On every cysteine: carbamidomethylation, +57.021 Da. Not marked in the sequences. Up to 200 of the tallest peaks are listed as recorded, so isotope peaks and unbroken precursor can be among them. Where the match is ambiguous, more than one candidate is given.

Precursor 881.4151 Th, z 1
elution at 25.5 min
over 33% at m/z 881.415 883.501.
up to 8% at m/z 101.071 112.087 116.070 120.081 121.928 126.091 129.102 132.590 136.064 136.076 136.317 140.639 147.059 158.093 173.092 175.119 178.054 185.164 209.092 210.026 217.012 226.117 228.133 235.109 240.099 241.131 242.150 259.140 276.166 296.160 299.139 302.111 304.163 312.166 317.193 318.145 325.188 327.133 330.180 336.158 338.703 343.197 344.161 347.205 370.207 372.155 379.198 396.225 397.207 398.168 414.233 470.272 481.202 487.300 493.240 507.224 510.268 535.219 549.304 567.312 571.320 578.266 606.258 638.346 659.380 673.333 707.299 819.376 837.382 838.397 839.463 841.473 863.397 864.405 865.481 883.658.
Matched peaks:
y1: 175.119
y2: 276.166
y3: 347.205
y4: 510.268
y5: 673.333
b2: 209.092
b3: 372.155
b4: 535.219
b5: 606.258
b6: 707.299
y4-NH3: 493.240
a3: 344.161
a4: 507.224
a5: 578.266
precursor-H2O: 863.397
precursor: 881.415
YAT-H2O internal: 318.145
YAT internal: 336.158
YYA internal: 398.168
Imm-Q: 101.071
Imm-R-NH3: 112.087
Imm-Y: 136.076
precursor-H2O isotope: 864.405
Sequences that fit:
1) (pyro)-QPYYATR (very high, 99%)
Modifications: cyclisation to pyroglutamate on the N-terminus
Chemical formula: C41H56N10O12
Precursor mass error: -0.1 ppm
Share of listed intensity explained: 57%
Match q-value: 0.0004
Source protein: Tyrosine-protein phosphatase non-receptor type 6 (Ptpn6, P29351)
Protein positions: 211-217
Protein's organism: Mus musculus
Order not fixed by the main ion series: Q1-P2

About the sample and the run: Sample: Mus musculus. Proteolysis was carried out with trypsin. Recorded on Q Exactive HF.